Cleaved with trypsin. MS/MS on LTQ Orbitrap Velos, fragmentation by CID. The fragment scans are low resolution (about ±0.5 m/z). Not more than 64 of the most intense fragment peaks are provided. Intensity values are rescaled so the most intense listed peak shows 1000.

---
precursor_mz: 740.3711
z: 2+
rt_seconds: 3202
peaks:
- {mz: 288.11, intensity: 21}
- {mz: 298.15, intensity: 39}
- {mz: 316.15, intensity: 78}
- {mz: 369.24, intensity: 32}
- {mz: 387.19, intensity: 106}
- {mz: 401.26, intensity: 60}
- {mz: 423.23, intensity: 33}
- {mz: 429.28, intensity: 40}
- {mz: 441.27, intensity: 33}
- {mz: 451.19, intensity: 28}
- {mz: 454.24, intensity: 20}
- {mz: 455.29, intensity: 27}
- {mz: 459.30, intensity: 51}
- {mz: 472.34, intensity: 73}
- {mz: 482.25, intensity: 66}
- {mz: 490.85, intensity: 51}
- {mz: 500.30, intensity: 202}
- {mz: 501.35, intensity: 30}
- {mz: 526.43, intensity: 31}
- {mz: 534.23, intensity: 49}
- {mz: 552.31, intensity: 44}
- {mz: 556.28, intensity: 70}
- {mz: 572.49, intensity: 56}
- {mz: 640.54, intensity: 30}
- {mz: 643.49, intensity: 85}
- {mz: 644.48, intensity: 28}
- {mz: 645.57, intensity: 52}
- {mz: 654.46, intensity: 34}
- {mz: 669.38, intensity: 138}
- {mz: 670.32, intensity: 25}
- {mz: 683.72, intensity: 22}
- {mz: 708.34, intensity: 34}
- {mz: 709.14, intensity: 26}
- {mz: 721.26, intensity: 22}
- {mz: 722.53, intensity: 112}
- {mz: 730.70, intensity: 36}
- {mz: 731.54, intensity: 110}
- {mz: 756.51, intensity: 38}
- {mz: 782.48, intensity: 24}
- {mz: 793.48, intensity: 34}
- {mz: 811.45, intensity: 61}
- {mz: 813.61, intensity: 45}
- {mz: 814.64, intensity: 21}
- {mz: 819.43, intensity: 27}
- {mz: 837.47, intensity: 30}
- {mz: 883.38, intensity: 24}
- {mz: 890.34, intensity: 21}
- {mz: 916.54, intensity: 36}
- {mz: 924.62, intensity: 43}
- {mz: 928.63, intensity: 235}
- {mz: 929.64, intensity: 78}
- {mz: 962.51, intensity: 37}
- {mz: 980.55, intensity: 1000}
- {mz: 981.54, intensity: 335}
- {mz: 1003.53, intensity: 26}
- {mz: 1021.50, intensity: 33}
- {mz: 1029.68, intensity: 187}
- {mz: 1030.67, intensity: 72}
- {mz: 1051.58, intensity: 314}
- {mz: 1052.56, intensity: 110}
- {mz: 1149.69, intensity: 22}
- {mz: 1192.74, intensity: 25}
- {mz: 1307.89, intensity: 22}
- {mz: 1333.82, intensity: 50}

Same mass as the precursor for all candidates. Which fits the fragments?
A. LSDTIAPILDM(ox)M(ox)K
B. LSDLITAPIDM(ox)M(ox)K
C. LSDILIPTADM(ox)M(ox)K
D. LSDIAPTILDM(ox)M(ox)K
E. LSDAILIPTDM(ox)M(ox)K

The peptide is LSDIAPTILDM(ox)M(ox)K (D).

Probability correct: 0.90
Ion assignments:
b3-H2O 298.15
b3 316.15
a4 401.26
y3-H2O 423.23
b4 429.28
y3 441.27
a5 472.34
y8++ 490.85
b5 500.30
b5 iso1 501.35
y9++ 526.43
y4 556.28
y5 669.38
y5 iso1 670.32
prec-H2O++ 731.54
y6 782.48
b8-H2O 793.48
b8 811.45
b9 924.62
y8-H2O 962.51
y8 980.55
y8 iso1 981.54
y9 1051.58
y9 iso1 1052.56
b12 1333.82